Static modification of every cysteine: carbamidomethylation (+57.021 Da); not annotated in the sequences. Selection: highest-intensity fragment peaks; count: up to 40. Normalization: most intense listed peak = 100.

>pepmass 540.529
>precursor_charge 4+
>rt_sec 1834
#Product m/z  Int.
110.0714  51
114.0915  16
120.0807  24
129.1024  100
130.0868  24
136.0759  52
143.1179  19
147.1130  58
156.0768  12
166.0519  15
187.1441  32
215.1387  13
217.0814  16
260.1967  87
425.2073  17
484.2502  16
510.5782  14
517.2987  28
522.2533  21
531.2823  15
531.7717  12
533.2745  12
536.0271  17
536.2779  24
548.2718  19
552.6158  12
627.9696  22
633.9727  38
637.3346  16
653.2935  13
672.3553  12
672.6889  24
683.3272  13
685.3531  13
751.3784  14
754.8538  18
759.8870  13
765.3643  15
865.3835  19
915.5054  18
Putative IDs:
1. DEHTGIHTMKLEHIAADIK (very likely, 90%)
Matched intensity: 52%
Stretches of unproven order: D1-I6, H7-H13, A15-D17
Interpreted peaks: 110.0714 immonium H; 129.1024 y1-18; 130.0868 y1-17; 147.1130 y1; 217.0814 a2; 260.1967 y2; 510.5782 b13^3; 517.2987 y5; 536.0271 precursor-18^4; 536.2779 precursor-17^4; 548.2718 b14^3; 633.9727 b17^3; 653.2935 b6; 765.3643 b13^2

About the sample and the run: Note that fragmentation was by HCD. Sample: chemically synthesised peptides.